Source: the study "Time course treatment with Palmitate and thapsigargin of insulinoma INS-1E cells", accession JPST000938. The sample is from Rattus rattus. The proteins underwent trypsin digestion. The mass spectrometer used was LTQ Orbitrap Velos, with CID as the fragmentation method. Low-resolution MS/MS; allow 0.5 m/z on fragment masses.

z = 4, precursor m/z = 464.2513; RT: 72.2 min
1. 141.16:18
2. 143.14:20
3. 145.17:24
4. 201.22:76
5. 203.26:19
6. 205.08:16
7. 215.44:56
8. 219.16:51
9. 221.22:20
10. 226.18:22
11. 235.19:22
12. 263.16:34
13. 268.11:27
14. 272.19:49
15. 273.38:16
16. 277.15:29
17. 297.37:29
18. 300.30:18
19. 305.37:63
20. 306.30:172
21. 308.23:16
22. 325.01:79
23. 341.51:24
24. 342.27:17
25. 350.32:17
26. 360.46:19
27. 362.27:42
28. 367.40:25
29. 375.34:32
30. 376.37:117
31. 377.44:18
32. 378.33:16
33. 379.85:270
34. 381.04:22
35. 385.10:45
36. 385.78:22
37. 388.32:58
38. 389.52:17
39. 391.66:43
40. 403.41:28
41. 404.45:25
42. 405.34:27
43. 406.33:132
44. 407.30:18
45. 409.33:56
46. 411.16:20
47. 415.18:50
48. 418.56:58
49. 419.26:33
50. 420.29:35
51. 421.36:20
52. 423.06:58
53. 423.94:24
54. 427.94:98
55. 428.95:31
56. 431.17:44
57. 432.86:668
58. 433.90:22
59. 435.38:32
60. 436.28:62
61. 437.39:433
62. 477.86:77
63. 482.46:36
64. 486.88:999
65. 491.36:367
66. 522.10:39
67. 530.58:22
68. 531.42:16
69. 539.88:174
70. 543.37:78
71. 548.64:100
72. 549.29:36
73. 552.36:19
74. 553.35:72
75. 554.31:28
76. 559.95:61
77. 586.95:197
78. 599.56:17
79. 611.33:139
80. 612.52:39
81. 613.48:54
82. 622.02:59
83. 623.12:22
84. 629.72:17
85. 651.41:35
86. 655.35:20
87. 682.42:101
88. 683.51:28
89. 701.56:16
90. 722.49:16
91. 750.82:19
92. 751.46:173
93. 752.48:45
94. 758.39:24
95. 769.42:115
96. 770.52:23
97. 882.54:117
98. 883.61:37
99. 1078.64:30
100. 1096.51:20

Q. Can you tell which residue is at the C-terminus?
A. Lysine (K)

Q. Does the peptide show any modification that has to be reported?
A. Yes, the peptide carries an iTRAQ 8-plex tag on the N-terminus, carbamidomethylation on C9 and an iTRAQ 8-plex tag on K10.

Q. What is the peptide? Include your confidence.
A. [iTRAQ8plex]-TFESLVDFC[Carbamidomethyl]K[iTRAQ8plex]
Confidence in the match: confident, 99%

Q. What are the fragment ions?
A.
y2++: 306.30
y3++: 379.85
b1: 406.33
b1 isotope: 407.30
b5-H2O++: 432.86
y4++: 437.39
y5++: 486.88
b6++: 491.36
b7-H2O++: 539.88
y6++: 543.37
b7++: 548.64
b2: 553.35
b2 isotope: 554.31
y7++: 586.95
y2: 611.33
y2 isotope: 612.52
y8++: 651.41
b3: 682.42
b3 isotope: 683.51
b4-H2O: 751.46
b4-H2O isotope: 752.48
y3: 758.39
b4: 769.42
b4 isotope: 770.52
b5: 882.54
b5 isotope: 883.61
b7-H2O: 1078.64

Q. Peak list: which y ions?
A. y2, y3, y4, y5, y6, y7 and y8.

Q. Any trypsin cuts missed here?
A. Count: 0.